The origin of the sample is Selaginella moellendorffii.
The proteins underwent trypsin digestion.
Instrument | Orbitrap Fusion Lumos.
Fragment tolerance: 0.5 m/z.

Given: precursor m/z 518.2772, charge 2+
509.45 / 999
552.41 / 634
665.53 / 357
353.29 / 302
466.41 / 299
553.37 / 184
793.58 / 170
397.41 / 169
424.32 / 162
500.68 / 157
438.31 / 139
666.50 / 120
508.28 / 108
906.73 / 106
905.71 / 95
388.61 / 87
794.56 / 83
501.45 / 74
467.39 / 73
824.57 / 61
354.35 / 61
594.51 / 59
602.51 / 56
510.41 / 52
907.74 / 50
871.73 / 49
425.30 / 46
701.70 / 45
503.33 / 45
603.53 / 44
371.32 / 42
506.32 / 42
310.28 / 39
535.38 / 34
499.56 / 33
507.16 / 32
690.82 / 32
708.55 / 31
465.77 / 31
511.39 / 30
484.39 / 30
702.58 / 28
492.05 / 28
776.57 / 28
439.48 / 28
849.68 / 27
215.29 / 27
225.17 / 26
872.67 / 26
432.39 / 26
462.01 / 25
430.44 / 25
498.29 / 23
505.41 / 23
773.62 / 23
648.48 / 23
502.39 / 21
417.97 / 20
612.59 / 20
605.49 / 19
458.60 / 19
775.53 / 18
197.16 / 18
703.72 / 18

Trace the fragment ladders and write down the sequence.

Charge 2+ and m/z 518.2772 put the neutral mass of the precursor at 1034.540 Da.

y ladder, starting at 19.018 for water plus a proton, read from the C-terminus:
y2 310.28: +291.26 = tentatively K/Q + Y, order unknown
y3 424.32: +114.04 = N
y4 552.41: +128.09 = K/Q
y5 665.53: +113.12 = L/I
y6 793.58: +128.05 = K/Q
y7 906.73: +113.15 = L/I
Difference between MH+ and the last y ion: 128.82 = E

b series from the N-terminal end, starting value H+ (1.007):
b ion 371.32: +370.31 = a stretch of undetermined residues
b ion 484.39: +113.07 = L/I

These steps get as far as EL(K/Q)L(K/Q)N(291.26 Da), leaving the gaps open. Read L as L or I.

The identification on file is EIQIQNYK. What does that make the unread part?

291.26 Da is YK, whose residues add up to 291.158.
Calculated mass 1034.540 Da; observed 1034.540 Da.

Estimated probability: 99%
Assigned peaks: 310.28 = y2 | 424.32 = y3 | 552.41 = y4 | 665.53 = y5 | 793.58 = y6 | 397.41 = y6^2 | 906.73 = y7 | 371.32 = b3 | 484.39 = b4 | 535.38 = y4-NH3 | 648.48 = y5-NH3 | 775.53 = y6-H2O | 776.57 = y6-NH3 | 225.17 = b2-H2O | 353.29 = b3-H2O | 466.41 = b4-H2O | 594.51 = b5-H2O | 708.55 = b6-H2O | 215.29 = a2 | 509.45 = precursor-H2O^2 | 425.30 = y3 isotope | 553.37 = y4 isotope | 666.50 = y5 isotope | 794.56 = y6 isotope | 907.74 = y7 isotope